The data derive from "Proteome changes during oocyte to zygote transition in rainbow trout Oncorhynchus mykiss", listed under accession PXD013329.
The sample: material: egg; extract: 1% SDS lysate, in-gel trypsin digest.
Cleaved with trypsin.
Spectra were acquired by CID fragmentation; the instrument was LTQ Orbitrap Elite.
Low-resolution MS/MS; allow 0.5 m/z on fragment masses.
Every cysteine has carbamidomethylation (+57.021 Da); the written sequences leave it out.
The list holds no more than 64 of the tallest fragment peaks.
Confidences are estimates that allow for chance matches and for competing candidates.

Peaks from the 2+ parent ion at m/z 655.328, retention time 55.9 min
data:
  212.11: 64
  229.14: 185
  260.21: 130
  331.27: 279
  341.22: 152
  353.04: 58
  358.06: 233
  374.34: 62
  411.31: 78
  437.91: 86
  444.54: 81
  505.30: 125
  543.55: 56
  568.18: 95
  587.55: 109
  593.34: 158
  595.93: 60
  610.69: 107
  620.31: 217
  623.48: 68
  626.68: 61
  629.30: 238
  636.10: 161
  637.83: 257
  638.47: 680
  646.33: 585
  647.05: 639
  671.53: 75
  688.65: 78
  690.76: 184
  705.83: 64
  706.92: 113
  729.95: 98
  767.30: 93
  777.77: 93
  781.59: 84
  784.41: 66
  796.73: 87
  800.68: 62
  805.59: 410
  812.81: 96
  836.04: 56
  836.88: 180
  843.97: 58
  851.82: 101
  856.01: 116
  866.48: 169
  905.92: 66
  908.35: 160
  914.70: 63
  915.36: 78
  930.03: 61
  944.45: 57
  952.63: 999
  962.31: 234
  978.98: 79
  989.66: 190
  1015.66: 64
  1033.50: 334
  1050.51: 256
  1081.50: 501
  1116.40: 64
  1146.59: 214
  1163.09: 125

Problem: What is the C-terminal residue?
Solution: That is lysine (K).

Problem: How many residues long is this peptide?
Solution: Residues: 11.

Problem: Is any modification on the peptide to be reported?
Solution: Yes. To report: oxidation on M6.

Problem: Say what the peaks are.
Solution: 212.11 [b2-NH3] | 229.14 [b2] | 260.21 [y2] | 331.27 [y3] | 341.22 [b3-NH3] | 358.06 [b3] | 444.54 [y4] | 505.30 [b4] | 543.55 [y5] | 620.31 [b5] | 646.33 [precursor-H2O++] | 767.30 [b6] | 805.59 [y7] | 866.48 [b7] | 952.63 [y8] | 962.31 [b8-NH3] | 1033.50 [b9-NH3] | 1050.51 [b9] | 1081.50 [y9] | 1146.59 [b10-NH3]

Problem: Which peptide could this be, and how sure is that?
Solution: NNEFDM(+15.99)VLALK
Posterior probability: 0.99